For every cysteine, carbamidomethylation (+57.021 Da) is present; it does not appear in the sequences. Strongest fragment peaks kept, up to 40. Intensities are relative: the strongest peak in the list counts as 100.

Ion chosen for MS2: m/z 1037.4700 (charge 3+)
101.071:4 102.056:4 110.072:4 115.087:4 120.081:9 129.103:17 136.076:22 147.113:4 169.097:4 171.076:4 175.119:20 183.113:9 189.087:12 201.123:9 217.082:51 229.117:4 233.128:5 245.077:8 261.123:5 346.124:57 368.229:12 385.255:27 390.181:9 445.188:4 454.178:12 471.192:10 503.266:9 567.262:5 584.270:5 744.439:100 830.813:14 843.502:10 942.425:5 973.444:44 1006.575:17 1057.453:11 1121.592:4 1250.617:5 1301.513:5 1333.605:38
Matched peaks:
102.056	imm. E
136.076	imm. Y
169.097	PA internal
175.119	y1
189.087	a2
201.123	EV-CO internal
217.082	b2
229.117	EV internal
233.128	PY-CO internal
245.077	DE internal
261.123	PY internal
346.124	b3
368.229	y3-NH3
385.255	y3
445.188	b4
744.439	y6
843.502	y7
1006.575	y8
1121.592	y9
1250.617	y10
1333.605	y24(2+)
Best match: TDEVPAGGSRSEAEDEDDEDYVPYVPLR (90%)
Formula: C131H196N34O54
Calculated mass: 3109.3636 Da
Precursor mass error: +7.9 ppm
Bonds covered: 10 of 27
Species: Homo sapiens
Measured neutral mass: 3109.388 Da

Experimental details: The origin of the sample is Homo sapiens. Experimental condition: strain: HUVEC (primary human umbilical vein endothelial cells); material: endothelial cells; treatment: interleukin 1-beta; extract: nuclear protein fraction; method: label-free DDA, Q Exactive. Protease used: trypsin. Fragmentation: HCD.